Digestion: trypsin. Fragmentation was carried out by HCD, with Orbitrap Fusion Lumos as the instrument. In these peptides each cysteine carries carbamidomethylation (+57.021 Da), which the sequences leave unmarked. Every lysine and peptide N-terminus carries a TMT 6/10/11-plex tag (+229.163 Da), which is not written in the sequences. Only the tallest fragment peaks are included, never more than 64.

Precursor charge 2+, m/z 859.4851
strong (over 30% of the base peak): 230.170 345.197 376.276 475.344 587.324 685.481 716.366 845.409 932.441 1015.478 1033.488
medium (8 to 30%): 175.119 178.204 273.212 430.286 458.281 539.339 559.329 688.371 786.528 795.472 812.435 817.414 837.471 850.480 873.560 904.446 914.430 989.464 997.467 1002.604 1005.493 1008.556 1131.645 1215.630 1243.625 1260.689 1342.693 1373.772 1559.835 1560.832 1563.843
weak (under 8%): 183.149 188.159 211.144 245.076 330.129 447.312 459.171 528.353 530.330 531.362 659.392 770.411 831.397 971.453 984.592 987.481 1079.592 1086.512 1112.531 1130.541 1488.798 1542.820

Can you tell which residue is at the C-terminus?
Lysine [K].

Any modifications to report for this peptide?
Negative.

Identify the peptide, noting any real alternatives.
- DLEEESTPIVK [0.99]

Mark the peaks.
685.481 [y(4)], 376.276 [y(1)], 230.170 [whole tag], 845.409 [b(5)], 1033.488 [b(7)], 345.197 [b(1)], 587.324 [b(3)], 475.344 [y(2)], 716.366 [b(4)], 932.441 [b(6)], 1015.478 [b(7)-H2O], 873.560 [y(6)], 1005.493 [a(7)], 458.281 [b(2)], 1243.625 [b(9)], 817.414 [a(5)], 850.480 [parent-H2O²⁺], 1002.604 [y(7)], 786.528 [y(5)], 1131.645 [y(8)], 914.430 [b(6)-H2O], 1342.693 [b(10)], 430.286 [a(2)], 688.371 [a(4)], 559.329 [a(3)], 1373.772 [y(10)], 904.446 [a(6)], 1260.689 [y(9)], 1215.630 [a(9)], 1112.531 [b(8)-H2O], 1130.541 [b(8)], 183.149 [internal PI-CO], 211.144 [internal PI], 984.592 [y(7)-H2O]

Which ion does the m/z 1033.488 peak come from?
It is b(7) at m/z 1033.488: the first 7 residues (DLEEEST), charge 1+.

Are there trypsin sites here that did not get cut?
Missed cleavages: none.

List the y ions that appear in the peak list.
y1, y2, y4, y5, y6, y7, y8, y9 and y10.

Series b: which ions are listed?
b1, b2, b3, b4, b5, b6, b7, b8, b9 and b10.